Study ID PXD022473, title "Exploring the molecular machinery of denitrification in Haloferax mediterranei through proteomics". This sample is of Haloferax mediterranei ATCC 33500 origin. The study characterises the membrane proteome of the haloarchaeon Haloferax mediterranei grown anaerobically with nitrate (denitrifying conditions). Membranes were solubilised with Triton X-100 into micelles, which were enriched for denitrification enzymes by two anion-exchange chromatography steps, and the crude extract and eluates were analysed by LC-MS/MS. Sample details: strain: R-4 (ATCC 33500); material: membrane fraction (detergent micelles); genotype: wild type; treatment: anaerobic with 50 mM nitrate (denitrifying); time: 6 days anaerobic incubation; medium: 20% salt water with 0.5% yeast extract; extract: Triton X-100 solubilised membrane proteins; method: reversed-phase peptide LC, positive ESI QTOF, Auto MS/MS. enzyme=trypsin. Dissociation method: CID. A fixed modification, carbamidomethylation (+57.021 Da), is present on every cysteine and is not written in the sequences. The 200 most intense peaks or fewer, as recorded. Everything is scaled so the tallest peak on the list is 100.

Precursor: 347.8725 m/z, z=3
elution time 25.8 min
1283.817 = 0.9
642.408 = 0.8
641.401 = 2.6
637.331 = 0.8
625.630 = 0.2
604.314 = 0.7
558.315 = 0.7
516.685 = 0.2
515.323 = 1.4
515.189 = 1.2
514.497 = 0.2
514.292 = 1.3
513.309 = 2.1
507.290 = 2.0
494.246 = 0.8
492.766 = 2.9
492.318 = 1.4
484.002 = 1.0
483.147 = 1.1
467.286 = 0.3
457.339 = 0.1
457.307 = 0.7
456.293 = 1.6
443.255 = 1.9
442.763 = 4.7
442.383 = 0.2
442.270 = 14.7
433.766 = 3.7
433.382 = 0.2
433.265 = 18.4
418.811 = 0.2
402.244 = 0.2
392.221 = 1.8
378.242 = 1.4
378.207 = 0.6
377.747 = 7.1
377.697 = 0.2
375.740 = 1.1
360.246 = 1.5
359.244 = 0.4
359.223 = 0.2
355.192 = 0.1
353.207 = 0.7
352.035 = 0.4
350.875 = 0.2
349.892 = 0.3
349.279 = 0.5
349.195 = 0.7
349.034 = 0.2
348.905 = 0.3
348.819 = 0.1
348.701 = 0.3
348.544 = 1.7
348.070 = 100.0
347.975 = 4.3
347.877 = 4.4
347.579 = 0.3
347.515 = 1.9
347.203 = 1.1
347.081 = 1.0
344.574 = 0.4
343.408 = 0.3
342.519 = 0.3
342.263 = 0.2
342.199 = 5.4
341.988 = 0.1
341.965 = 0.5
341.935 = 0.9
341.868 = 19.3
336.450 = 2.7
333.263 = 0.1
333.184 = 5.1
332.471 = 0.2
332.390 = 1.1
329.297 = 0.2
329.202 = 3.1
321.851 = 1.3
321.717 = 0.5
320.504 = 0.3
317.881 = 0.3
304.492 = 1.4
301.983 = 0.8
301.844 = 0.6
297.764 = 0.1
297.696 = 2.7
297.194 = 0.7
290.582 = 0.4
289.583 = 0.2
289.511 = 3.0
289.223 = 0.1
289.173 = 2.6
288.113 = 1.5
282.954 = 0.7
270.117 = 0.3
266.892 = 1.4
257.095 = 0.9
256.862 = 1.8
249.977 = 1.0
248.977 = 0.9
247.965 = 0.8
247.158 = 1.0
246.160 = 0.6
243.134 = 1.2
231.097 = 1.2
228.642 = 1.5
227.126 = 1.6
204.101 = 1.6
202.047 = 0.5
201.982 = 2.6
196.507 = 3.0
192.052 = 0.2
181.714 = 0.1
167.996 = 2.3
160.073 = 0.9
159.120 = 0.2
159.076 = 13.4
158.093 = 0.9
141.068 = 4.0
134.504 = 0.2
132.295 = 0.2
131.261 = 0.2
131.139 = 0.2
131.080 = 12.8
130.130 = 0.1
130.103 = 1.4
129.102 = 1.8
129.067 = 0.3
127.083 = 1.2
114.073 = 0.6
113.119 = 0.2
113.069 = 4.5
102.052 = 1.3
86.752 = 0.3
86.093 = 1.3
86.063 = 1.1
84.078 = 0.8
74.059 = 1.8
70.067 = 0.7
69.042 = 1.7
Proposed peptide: GTEIKGPIAR
Chance of being right: 99%
Formula: C45H80N14O14 | Bonds covered: 7 of 9 | Residues the ladder does not order: G1-T2, A9-R10
Annotated peaks: 70.067 -> Imm-P, 74.059 -> Imm-T, 86.093 -> Imm-L/I, 131.080 -> a2+, 141.068 -> b2-H2O+, 158.093 -> y1-NH3+, 159.076 -> b2+, 231.097 -> int TE, 243.134 -> int EI, 246.160 -> y2+, 288.113 -> b3+, 333.184 -> b7-H2O++, 341.868 -> parent-H2O+++, 359.244 -> y3+, 377.747 -> y7++, 433.265 -> y8-H2O++, 433.766 -> y8-H2O++ isotope, 442.270 -> y8++, 456.293 -> y4+, 513.309 -> y5+, 641.401 -> y6+, 642.408 -> y6+ isotope